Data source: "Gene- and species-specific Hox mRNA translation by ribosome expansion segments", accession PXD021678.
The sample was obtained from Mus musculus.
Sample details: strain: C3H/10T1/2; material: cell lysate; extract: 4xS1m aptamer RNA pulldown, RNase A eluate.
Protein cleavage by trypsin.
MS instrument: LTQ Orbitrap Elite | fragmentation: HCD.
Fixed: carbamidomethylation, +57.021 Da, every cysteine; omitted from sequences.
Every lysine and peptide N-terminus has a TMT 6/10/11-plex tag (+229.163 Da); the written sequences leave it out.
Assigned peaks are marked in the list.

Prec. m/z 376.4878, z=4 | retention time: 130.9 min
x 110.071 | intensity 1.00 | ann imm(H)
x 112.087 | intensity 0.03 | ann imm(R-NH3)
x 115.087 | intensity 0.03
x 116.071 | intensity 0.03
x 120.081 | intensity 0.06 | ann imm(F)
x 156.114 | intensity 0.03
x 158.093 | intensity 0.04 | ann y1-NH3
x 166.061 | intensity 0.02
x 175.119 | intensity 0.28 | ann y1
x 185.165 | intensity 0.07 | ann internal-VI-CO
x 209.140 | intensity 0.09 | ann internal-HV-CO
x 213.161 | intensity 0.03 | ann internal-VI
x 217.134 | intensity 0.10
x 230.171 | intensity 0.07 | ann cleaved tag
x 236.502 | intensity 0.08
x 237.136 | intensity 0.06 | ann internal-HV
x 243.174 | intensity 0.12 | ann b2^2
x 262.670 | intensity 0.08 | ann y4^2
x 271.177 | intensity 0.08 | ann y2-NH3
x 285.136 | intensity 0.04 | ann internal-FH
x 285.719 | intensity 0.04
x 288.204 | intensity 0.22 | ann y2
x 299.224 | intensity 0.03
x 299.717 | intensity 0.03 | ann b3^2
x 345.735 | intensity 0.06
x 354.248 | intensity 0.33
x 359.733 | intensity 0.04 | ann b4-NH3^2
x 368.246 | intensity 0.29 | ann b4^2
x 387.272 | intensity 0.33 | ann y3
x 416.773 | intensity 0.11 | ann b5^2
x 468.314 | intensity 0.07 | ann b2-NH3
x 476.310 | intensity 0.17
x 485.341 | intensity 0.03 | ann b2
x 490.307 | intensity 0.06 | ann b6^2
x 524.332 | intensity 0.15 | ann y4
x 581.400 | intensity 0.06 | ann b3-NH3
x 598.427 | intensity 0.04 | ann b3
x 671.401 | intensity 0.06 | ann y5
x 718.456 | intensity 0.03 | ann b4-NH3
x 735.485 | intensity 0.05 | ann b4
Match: VRLHPFHVIR
Probability correct: 0.99
Other candidates: none found
Elemental formula: C68[13C]4H116N21[15N]O13 | Calculated mass: 1501.9197 Da | Precursor mass error: +1.6 ppm | Share of listed intensity explained: 80% | Bonds covered: 8 of 9 | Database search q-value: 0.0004 | Order not fixed by the main ion series: V1-R2